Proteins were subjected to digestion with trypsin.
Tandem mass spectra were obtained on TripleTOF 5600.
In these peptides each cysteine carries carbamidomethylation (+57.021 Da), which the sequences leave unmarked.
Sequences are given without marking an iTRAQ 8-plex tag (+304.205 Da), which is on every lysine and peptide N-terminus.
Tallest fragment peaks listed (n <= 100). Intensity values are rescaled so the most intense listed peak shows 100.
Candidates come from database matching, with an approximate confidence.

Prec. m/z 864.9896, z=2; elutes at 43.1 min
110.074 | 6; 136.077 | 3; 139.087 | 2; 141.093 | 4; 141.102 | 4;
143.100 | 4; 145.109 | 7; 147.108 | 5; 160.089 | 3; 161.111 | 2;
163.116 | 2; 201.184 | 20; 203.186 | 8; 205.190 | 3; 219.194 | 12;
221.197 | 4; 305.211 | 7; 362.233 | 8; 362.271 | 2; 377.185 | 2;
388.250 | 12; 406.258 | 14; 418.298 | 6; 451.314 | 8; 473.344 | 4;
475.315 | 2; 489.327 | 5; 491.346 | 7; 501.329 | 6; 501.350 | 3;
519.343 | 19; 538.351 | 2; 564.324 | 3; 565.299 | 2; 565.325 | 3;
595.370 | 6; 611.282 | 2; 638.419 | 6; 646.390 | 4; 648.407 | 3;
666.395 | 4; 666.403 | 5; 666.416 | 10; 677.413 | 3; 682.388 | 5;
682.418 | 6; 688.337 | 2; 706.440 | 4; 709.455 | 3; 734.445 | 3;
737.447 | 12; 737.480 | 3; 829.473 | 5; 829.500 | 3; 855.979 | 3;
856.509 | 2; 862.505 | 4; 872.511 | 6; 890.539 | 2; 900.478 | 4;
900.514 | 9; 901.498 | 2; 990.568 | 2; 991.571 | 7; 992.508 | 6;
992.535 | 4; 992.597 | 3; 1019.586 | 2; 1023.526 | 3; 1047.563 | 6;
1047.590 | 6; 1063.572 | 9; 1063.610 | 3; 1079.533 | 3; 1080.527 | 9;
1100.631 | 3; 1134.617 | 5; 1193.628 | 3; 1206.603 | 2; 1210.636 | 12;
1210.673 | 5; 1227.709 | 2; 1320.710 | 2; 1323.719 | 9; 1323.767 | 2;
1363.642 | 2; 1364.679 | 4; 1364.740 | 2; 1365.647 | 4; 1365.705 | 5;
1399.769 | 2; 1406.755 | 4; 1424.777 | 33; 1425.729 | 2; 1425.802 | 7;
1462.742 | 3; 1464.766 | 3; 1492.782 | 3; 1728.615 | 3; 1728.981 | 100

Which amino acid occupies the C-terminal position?
K, that is, lysine.

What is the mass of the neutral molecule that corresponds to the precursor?
1727.965 Da, obtained as 2 × (m/z − 1.00728).

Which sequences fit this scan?
TIFAYFSGSK
Assignment confidence: firm

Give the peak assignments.
* 136.08 = immonium Y
* 305.21 = tag ion
* 406.26 = b1
* 451.31 = y1
* 491.35 = a2
* 501.33 = b2-18
* 519.34 = b2
* 538.35 = y2
* 595.37 = y3
* 638.42 = a3
* 648.41 = b3-18
* 666.42 = b3
* 709.46 = a4
* 737.45 = b4
* 829.47 = y5
* 855.98 = parent-18^2+
* 900.51 = b5
* 992.54 = y6
* 1019.59 = a6
* 1047.59 = b6
* 1063.57 = y7
* 1134.62 = b7
* 1193.63 = y8-17
* 1210.64 = y8
* 1323.72 = y9
* 1728.98 = parent

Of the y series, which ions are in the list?
y1, y2, y3, y5, y6, y7, y8 and y9.

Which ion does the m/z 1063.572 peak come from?
Assignment for m/z 1063.572: y7, i.e. the last 7 residues (AYFSGSK), charge 1+.

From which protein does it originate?
Thioredoxin domain-containing protein 17 (Txndc17, Q9CQM5), residues 26 to 35.